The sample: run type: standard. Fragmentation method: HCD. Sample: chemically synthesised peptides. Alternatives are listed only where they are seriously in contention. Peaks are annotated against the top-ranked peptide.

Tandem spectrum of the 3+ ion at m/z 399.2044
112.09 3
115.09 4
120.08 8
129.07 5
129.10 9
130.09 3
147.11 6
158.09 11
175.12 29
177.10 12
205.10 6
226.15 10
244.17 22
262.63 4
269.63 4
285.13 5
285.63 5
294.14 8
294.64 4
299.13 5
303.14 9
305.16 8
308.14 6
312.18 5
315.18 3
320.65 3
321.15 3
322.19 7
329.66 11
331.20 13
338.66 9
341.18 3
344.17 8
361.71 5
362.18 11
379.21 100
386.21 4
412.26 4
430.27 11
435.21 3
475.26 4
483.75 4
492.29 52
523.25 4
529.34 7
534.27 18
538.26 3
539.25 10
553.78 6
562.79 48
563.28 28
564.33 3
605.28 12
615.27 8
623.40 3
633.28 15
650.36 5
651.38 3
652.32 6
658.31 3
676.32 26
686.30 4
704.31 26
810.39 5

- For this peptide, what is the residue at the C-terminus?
  Arginine, written R.

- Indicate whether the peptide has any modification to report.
  Yes, this peptide carries carbamidomethylation on C5.

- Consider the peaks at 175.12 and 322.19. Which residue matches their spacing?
  The step is 147.07; phenylalanine (F) has residue mass 147.07 and matches it.

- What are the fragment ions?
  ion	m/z
y(1) +R	175.12
y(2) +F	322.19
y(3) +G	379.21
y(4) +I	492.29
y(6) +SA	650.36
y(7) +C[Carbamidomethyl]	810.39
y(8)^2 +R	483.75
y(9)^2 +T	534.27
y(10)^2 +G	562.79
b(2) +AG	129.07
b(4) +TR	386.21
b(6) +C[Carbamidomethyl]S	633.28
b(7) +A	704.31
y(1)-17	158.09
y(2)-17	305.16
y(3)-17	362.18
y(4)-17	475.26
y(10)-18^2	553.78
b(6)-18	615.27
b(6)-18^2	308.14
b(7)-18	686.30
a(6)	605.28
a(7)	676.32
GF-28 internal	177.10
GF internal	205.10
GTR internal	315.18
imm(R-17)	112.09
imm(F)	120.08

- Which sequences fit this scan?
    AGTRC[Carbamidomethyl]SAIGFR: 99%

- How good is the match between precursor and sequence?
  A theoretical m/z of 399.2049 puts the error at -1.2 ppm.

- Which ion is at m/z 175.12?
  The ion observed at m/z 175.12 is y(1). It represents the last residue (R), charge 1+.

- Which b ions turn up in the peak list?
  b2, b4, b6 and b7.